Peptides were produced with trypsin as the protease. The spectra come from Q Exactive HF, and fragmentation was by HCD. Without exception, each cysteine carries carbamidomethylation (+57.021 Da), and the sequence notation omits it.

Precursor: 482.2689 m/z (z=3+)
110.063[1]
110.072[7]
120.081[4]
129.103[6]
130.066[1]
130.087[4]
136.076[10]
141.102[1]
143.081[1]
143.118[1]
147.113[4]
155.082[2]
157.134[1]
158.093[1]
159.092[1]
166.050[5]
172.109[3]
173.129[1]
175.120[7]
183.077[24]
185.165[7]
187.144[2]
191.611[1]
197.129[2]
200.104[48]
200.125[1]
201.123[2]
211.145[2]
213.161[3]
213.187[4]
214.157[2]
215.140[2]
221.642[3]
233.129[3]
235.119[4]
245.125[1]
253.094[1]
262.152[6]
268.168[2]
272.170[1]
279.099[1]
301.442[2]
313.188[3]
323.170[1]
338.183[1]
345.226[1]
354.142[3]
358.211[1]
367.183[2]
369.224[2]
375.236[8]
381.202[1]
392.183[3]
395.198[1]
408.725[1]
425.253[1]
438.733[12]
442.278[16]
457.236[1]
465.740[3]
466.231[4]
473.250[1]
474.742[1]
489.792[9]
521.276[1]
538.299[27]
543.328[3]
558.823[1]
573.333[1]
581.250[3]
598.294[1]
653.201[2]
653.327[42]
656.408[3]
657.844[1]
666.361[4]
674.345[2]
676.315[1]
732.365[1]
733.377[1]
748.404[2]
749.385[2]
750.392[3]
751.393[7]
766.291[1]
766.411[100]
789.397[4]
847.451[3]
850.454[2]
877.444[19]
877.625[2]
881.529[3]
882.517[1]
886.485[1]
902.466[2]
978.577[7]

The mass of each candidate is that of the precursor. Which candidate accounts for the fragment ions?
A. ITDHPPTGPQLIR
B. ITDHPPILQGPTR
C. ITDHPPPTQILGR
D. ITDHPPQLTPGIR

D fits best. Matched b and y ions: 6 for A, 6 for B, 7 for C and 15 for D.

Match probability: 99%
What each peak is: {"immonium H": 110.072, "y1-NH3": 158.093, "y1": 175.120, "a2": 187.144, "b2-H2O": 197.129, "b2": 215.140, "y4(2+)": 221.642, "y5(2+)": 272.170, "y3": 345.226, "b7(2+)": 395.198, "y4-NH3": 425.253, "y4": 442.278, "y9(2+)": 489.792, "y5": 543.328, "y6": 656.408, "y12-NH3(2+)": 657.844, "y12(2+)": 666.361, "b7": 789.397, "y8": 881.529, "b8": 902.466, "y9": 978.577}